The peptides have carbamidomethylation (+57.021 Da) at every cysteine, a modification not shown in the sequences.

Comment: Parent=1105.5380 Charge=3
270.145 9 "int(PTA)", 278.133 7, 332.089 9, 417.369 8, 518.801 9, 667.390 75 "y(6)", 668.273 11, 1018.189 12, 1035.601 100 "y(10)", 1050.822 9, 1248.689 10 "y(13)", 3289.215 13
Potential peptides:
  LAMDFGGAGAAQQGLTDSCQSGGVPTAVPNLAPR (prob. 0.60)
  something unlisted (prob. 0.40)
Neutral mass: 3313.592 Da

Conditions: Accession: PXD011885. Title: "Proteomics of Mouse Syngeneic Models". Sample origin: Mus musculus. Sample details: strain: MC38; tumor type: colorectal cancer; extract: membrane-enriched fraction. Digest: trypsin. Note that the data were acquired on Q Exactive with HCD fragmentation.